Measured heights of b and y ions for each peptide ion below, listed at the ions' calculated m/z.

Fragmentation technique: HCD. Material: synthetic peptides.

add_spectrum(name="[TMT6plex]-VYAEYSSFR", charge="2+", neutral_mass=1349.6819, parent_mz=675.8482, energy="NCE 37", mz_array=[175.119, 322.187, 329.239, 409.219, 492.302, 496.251, 563.339, 659.315, 692.382, 788.357, 855.445, 859.394, 942.477, 1022.458, 1029.509], intensity_array=[78, 13, 68, 9, 34, 11, 36, 47, 100, 11, 36, 24, 29, 80, 19], ion=["y1", "y2", "b1", "y3", "b2", "y4", "b3", "y5", "b4", "y6", "b5", "y7", "b6", "y8", "b7"])

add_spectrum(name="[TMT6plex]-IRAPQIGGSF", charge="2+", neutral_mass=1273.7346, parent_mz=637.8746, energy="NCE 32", mz_array=[166.086, 253.118, 310.140, 343.254, 367.161, 398.256, 454.798, 480.245, 483.308, 499.355, 511.819, 555.335, 570.393, 667.445, 705.357, 776.394, 795.504, 908.588, 932.495, 965.609, 1022.631, 1109.663], intensity_array=[51, 45, 5, 14, 8, 56, 45, 14, 47, 20, 65, 100, 20, 6, 25, 9, 45, 29, 26, 31, 31, 9], ion=["y1", "y2", "y3", "b1", "y4", "b5^2", "b6^2", "y5", "b7^2", "b2", "b8^2", "b9^2", "b3", "b4", "y7", "y8", "b5", "b6", "y9", "b7", "b8", "b9"])

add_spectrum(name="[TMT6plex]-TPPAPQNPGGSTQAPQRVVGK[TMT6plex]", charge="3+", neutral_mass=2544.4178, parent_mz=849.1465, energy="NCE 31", mz_array=[331.218, 376.276, 433.297, 506.827, 532.366, 596.361, 631.434, 805.962, 821.472, 862.984, 935.515, 975.540, 1011.058, 1012.646, 1057.071, 1059.584, 1108.111, 1610.918], intensity_array=[61, 1, 4, 3, 3, 17, 1, 18, 3, 4, 8, 32, 6, 3, 1, 11, 100, 3], ion=["b1", "y1", "y2", "y7^2", "y3", "b4", "y4", "y14^2", "b6", "y15^2", "b7", "y17^2", "y18^2", "y7", "b19^2", "y19^2", "y20^2", "y14"])

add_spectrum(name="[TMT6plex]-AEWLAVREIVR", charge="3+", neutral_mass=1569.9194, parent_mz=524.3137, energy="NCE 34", mz_array=[175.119, 274.187, 301.207, 336.711, 386.245, 387.271, 421.764, 430.250, 478.306, 516.314, 528.314, 571.346, 592.835, 616.329, 635.867, 649.377, 698.911, 729.413, 800.450, 899.519], intensity_array=[100, 6, 7, 4, 4, 13, 5, 35, 2, 20, 15, 41, 31, 44, 11, 44, 59, 17, 15, 2], ion=["y1", "y2", "b1", "y5^2", "y6^2", "y3", "y7^2", "b2", "y8^2", "y4", "b7^2", "y9^2", "b8^2", "b3", "y10^2", "b9^2", "b10^2", "b4", "b5", "b6"])

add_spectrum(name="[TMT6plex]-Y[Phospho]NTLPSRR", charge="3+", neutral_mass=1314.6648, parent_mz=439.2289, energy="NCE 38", mz_array=[166.114, 175.119, 209.630, 258.156, 314.698, 331.220, 365.222, 418.252, 422.243, 473.200, 515.305, 571.284, 587.243, 628.389, 688.290, 801.375], intensity_array=[3, 95, 2, 100, 16, 3, 6, 9, 9, 27, 91, 8, 59, 4, 61, 9], ion=["y2^2", "y1", "y3^2", "y4^2", "y5^2", "y2", "y6^2", "y3", "y7^2", "b1", "y4", "b7^2", "b2", "y5", "b3", "b4"])

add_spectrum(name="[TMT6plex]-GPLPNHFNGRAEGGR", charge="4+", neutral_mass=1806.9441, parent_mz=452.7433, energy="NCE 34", mz_array=[175.119, 232.140, 287.192, 289.162, 351.686, 367.516, 384.244, 405.531, 408.707, 418.204, 423.245, 437.882, 482.241, 489.242, 496.779, 497.328, 545.285, 550.771, 553.801, 607.792, 656.319, 702.364, 708.424], intensity_array=[8, 1, 49, 12, 5, 32, 9, 2, 38, 4, 7, 21, 100, 8, 2, 84, 3, 58, 1, 40, 37, 1, 28], ion=["y1", "y2", "b1", "y3", "y7^2", "y10^3", "b2", "y11^3", "y8^2", "y4", "b6^2", "y12^3", "y9^2", "y5", "b7^2", "b3", "b14^3", "y10^2", "b8^2", "y11^2", "y12^2", "y7", "b5"])

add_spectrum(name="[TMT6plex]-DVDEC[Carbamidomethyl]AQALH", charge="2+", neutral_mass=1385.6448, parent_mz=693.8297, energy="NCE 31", mz_array=[156.077, 269.161, 340.198, 345.197, 444.266, 468.257, 539.294, 559.292, 688.335, 828.367, 848.366, 919.403, 943.394, 1047.461, 1118.499, 1231.583], intensity_array=[100, 21, 9, 4, 4, 2, 2, 13, 13, 3, 14, 18, 1, 25, 41, 27], ion=["y1", "y2", "y3", "b1", "b2", "y4", "y5", "b3", "b4", "y7", "b5", "b6", "y8", "b7", "b8", "b9"])

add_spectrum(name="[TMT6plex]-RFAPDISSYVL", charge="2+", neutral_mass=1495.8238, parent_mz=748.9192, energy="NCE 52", mz_array=[132.102, 231.170, 386.271, 408.732, 465.274, 508.790, 533.340, 604.377, 701.430, 816.457], intensity_array=[2, 4, 15, 100, 3, 2, 4, 5, 2, 25], ion=["y1", "y2", "b1", "b5^2", "b6^2", "b7^2", "b2", "b3", "b4", "b5"])

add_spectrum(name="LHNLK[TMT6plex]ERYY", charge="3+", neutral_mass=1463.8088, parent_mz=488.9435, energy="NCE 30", mz_array=[182.081, 251.150, 365.193, 418.271, 494.277, 501.246, 550.819, 607.840, 630.288, 676.370], intensity_array=[9, 25, 2, 1, 6, 2, 15, 100, 2, 15], ion=["y1", "b2", "b3", "b5^2", "y5^2", "y3", "y6^2", "y7^2", "y4", "y8^2"])

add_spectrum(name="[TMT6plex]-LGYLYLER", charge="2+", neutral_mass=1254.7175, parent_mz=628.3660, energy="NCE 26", mz_array=[175.119, 304.162, 343.254, 400.276, 563.339, 580.309, 676.423, 693.393, 839.486, 856.456, 913.478, 952.570, 1081.613], intensity_array=[100, 4, 33, 4, 9, 6, 25, 8, 31, 7, 45, 26, 73], ion=["y1", "y2", "b1", "b2", "b3", "y4", "b4", "y5", "b5", "y6", "y7", "b6", "b7"])

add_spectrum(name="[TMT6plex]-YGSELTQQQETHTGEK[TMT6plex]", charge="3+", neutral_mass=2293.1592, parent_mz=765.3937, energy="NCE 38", mz_array=[376.276, 393.234, 400.727, 450.255, 451.251, 505.318, 515.772, 537.287, 562.340, 579.801, 643.831, 663.387, 666.330, 758.384, 779.414, 800.446, 814.926, 816.397, 866.921, 880.461, 901.494, 959.953, 1008.520, 1030.537, 1136.578, 1158.595, 1264.637], intensity_array=[63, 23, 41, 10, 14, 15, 3, 14, 100, 2, 1, 95, 62, 2, 50, 29, 1, 3, 2, 32, 19, 1, 21, 10, 11, 3, 2], ion=["y1", "b1", "y5^2", "b2", "y6^2", "y2", "y7^2", "b3", "y3", "y8^2", "y9^2", "y4", "b4", "y11^2", "b5", "y5", "y12^2", "b12^2", "b13^2", "b6", "y6", "b15^2", "b7", "y7", "b8", "y8", "b9"])

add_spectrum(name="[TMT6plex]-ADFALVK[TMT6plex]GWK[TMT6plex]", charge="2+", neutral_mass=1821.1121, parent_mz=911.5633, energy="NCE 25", mz_array=[376.276, 416.234, 563.303, 619.377, 634.340, 703.950, 723.929, 747.424, 761.463, 846.492, 976.634, 1075.703, 1203.750, 1259.824, 1260.772, 1406.892, 1446.851], intensity_array=[50, 77, 19, 64, 20, 100, 34, 32, 22, 55, 57, 37, 52, 25, 19, 38, 22], ion=["y1", "b2", "b3", "y3", "b4", "y8^2", "b9^2", "b5", "y9^2", "b6", "y4", "y5", "b7", "y7", "b8", "y8", "b9"])

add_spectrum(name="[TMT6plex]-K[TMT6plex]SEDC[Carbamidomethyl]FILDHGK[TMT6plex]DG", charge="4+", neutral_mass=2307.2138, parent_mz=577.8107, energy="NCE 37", mz_array=[294.218, 337.734, 371.706, 402.255, 429.219, 459.768, 485.761, 539.784, 542.303, 548.324, 568.632, 587.428, 587.640, 605.346, 613.318, 669.860, 726.402, 742.405, 783.916, 857.431, 861.404, 918.530, 970.516, 1078.560, 1083.600, 1225.629], intensity_array=[3, 3, 45, 8, 10, 68, 4, 91, 2, 17, 5, 2, 3, 89, 100, 39, 9, 26, 39, 18, 1, 2, 8, 2, 2, 2], ion=["b1^2", "b2^2", "y5^2", "b3^2", "y6^2", "b4^2", "y7^2", "b5^2", "y8^2", "y3", "b10^3", "b1", "b11^3", "y4", "b6^2", "b7^2", "b8^2", "y5", "b9^2", "y6", "y13^2", "b4", "y7", "b5", "y8", "b6"])